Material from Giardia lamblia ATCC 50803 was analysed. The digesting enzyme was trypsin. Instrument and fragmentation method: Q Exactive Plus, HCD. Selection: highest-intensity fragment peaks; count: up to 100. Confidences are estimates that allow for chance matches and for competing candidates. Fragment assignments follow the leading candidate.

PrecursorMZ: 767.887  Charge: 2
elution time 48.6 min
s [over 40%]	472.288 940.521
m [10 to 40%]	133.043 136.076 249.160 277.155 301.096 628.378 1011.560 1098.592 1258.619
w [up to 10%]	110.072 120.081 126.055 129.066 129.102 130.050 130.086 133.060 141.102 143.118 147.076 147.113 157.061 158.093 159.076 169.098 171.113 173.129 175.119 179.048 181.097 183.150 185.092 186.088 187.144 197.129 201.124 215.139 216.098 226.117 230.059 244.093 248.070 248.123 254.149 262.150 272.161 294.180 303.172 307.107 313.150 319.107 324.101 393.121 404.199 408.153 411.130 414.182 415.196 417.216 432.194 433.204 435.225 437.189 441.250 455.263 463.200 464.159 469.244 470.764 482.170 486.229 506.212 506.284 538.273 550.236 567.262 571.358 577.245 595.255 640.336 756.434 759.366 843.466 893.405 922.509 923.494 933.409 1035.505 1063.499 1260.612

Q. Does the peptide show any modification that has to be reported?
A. Yes, the peptide is modified: carbamidomethylation on C3.

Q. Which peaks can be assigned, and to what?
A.
y1: 175.119
y2: 262.150
y4: 472.288
y5: 571.358
y6: 628.378
y7: 756.434
y8: 843.466
y9: 940.521
y9++: 470.764
y10: 1011.560
y10++: 506.284
y11: 1098.592
y12: 1258.619
b2: 277.155
b3: 437.189
b5: 595.255
y1-NH3: 158.093
y4-NH3: 455.263
y9-H2O: 922.509
y9-NH3: 923.494
b4-H2O: 506.212
b5-H2O: 577.245
a2: 249.160
a5: 567.262
int. AP-CO: 141.102
int. SA: 159.076
int. AP: 169.098
int. LS-CO: 173.129
int. PS: 185.092
int. QG: 186.088
int. VP: 197.129
int. LS: 201.124
int. SQ: 216.098
int. C(+57.02)S-H2O: 230.059
int. C(+57.02)S: 248.070
int. GVP: 254.149
int. C(+57.02)SA-H2O: 301.096
int. PSQ: 313.150
int. C(+57.02)SA: 319.107
int. YC(+57.02): 324.101
int. PSQGV: 469.244
int. YC(+57.02)SA: 482.170
Imm-C(cam): 133.043
Imm-Y: 136.076

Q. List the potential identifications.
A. IYC(+57.02)SAPSQGVPLSR, near certain